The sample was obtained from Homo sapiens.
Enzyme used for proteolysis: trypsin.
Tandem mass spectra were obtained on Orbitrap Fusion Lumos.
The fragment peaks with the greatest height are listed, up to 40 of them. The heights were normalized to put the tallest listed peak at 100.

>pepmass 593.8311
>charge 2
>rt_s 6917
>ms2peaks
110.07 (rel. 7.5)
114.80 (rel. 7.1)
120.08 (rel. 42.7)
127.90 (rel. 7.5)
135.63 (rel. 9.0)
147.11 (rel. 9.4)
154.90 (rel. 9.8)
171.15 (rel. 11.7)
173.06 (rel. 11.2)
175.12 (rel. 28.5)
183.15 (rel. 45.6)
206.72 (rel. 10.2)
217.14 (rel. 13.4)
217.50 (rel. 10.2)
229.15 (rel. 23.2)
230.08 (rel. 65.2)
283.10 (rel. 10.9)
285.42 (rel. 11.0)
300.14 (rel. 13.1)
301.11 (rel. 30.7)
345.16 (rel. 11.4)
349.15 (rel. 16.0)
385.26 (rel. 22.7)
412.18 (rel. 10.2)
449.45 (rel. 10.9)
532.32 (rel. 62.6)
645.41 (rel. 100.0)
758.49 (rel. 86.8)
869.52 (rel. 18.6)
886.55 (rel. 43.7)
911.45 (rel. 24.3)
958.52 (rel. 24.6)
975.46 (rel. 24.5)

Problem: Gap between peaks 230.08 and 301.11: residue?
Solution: The gap amounts to 71.03; the matching residue is alanine (A) at residue mass 71.04.

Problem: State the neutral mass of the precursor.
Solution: 1185.648 Da, found by subtracting 1.00728 from the m/z and multiplying the difference by 2.

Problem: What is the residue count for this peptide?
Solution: Residue count: 11.

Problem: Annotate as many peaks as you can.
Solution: 229.15 -> y2; 385.26 -> y3; 532.32 -> y4; 645.41 -> y5; 758.49 -> y6; 886.55 -> y7; 173.06 -> b2; 230.08 -> b3; 301.11 -> b4; 869.52 -> y7-NH3; 283.10 -> b4-H2O; 120.08 -> imm. F

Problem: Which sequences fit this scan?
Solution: DGGAQLLFRPL
P(correct): 99%